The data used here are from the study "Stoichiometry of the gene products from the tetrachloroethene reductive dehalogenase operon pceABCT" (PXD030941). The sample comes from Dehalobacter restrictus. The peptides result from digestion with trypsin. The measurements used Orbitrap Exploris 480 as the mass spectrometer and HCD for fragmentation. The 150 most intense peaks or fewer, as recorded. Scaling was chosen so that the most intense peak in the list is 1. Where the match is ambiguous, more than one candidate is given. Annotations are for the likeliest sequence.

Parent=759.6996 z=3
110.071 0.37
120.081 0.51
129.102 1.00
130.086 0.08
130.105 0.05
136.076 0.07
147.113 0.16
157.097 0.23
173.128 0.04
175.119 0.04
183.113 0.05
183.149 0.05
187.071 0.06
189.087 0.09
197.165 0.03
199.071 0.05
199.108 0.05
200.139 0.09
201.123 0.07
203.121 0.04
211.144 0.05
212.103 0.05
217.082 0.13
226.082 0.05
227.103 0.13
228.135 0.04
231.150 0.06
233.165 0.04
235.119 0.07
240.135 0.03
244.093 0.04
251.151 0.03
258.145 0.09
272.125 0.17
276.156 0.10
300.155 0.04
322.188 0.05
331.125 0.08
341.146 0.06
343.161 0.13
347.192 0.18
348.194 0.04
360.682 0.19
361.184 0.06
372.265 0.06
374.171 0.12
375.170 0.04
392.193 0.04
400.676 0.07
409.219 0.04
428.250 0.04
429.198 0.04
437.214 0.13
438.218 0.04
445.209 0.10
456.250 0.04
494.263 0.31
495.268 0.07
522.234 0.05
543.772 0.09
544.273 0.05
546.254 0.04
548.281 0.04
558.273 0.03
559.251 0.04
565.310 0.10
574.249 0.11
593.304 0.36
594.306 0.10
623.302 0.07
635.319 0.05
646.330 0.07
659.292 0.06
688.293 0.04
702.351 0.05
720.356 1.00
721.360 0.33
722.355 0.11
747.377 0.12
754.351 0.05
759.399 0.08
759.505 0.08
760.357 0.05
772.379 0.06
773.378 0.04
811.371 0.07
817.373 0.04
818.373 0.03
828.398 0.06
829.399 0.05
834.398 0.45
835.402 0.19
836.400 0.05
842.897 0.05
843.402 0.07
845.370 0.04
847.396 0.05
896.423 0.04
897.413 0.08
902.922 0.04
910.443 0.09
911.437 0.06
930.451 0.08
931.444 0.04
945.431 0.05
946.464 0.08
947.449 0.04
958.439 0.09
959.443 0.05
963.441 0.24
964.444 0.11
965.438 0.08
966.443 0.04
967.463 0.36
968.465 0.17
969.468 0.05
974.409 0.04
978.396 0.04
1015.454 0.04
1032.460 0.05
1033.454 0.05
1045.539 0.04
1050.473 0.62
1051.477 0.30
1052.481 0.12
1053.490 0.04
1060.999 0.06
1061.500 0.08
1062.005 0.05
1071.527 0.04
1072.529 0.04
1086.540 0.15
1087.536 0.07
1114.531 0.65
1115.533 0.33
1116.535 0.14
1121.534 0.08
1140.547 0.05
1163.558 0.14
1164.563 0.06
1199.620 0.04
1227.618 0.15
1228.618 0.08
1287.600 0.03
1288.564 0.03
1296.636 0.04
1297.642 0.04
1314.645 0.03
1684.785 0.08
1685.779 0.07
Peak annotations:
720.36,y6
129.10,a2
1114.53,b11
1050.47,y9
120.08,immonium F
834.40,y7
110.07,immonium H
967.46,b10
593.30,b6
721.36,y6 M+1
1115.53,b11 M+1
494.26,y4
1051.48,y9 M+1
963.44,y8
157.10,b2
360.68,y6^2+
835.40,y7 M+1
347.19,y3
968.47,b10 M+1
272.13,b3
147.11,y1
1086.54,a11
1227.62,b12
1163.56,y10
1116.54,b11 M+2
217.08,internal SE
437.21,internal DAIH
227.10,internal PE
343.16,b4
1052.48,y9 M+2
374.17,internal PEF
747.38,b8
574.25,internal PEFAE
964.44,y8 M+1
565.31,a6
594.31,b6 M+1
445.21,internal PEFA
276.16,y2
910.44,b9
189.09,internal SE-CO
258.15,y2-H2O
1061.50,y19^2+ M+1
130.09,y1-NH3
331.13,internal SEN
1228.62,b12 M+1
1684.79,y15
136.08,immonium Y
235.12,internal HP
201.12,internal LS
623.30,y5
843.40,y15^2+ M+1
495.27,y4 M+1
1087.54,a11 M+1
1685.78,y15 M+1
361.18,y6^2+ M+1
341.15,internal ENP
1164.56,y10 M+1
187.07,internal DA
1061.00,y19^2+
1032.46,y9-H2O
130.11,a2 M+1
635.32,internal PGYGFL
522.23,internal PGYGF
842.90,y15^2+
183.11,internal LS-H2O
702.35,y6-H2O
212.10,internal NP
969.47,b10 M+2
1062.01,y19^2+ M+2
836.40,y7 M+2
199.07,internal SE-H2O
199.11,internal PE-CO
945.43,y8-H2O
322.19,internal AIH
226.08,internal EN-H2O
817.37,y7-NH3
1053.49,y9 M+3
456.25,b5
244.09,internal EN
173.13,internal LS-CO
1297.64,b13-H2O M+1
1296.64,b13-H2O
1199.62,a12
348.19,internal FLS
438.22,internal DAIH M+1
300.16,internal DAI
428.25,a5
251.15,internal IH
818.37,y7-NH3 M+1
1314.65,b13
Best hit: GVDAIHPGYGFLSENPEFAEK
Assignment confidence: very strong
Elemental formula: C104H149N25O33
Calculated mass: 2276.0750 Da
Error: +0.9 ppm
Cleavages seen: 18 of 20
Protein match: Pyruvate carboxylase (GQ588_04750, A0A857DFD8)
Protein positions: 79-99
Organism: Dehalobacter restrictus
Precursor neutral mass: 2276.077 Da
Residues the ladder does not order: G1-V2, P7-G8